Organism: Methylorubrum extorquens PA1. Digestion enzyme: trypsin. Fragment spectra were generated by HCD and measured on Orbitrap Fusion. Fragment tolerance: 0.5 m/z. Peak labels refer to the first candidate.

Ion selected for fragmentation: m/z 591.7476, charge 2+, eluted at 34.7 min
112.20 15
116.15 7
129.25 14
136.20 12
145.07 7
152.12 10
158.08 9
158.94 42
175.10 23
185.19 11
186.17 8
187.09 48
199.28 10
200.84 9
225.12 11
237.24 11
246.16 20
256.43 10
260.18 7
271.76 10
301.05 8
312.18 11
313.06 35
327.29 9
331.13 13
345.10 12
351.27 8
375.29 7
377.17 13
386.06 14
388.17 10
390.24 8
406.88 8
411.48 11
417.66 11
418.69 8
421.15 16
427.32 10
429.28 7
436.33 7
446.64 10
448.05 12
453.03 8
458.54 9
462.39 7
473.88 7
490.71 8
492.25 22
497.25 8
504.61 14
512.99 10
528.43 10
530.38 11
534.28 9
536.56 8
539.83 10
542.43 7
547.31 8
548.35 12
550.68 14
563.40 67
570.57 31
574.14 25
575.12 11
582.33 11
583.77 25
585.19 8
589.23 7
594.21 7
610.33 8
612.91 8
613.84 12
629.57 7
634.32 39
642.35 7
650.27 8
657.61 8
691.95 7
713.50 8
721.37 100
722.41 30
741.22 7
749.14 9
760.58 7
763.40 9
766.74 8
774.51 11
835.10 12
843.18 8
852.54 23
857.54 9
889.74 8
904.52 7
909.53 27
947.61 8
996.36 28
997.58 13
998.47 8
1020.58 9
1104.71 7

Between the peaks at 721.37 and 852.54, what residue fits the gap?
The residue mass of methionine (M) is 131.04, which matches the gap of 131.17.

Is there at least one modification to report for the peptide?
None to report.

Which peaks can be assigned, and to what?
175.10	y(1)
377.17	y(3)
492.25	y(4)
563.40	y(5)
634.32	y(6)
721.37	y(7)
852.54	y(8)
909.53	y(9)
996.36	y(10)
534.28	y(11)++
187.09	b(2)
331.13	b(4)
158.08	y(1)-NH3
313.06	b(4)-H2O
158.94	a(2)
246.16	y(2) or a(3)
722.41	y(7) 13C

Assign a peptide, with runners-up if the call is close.
DASGMSAADMAR
Assignment confidence: 99%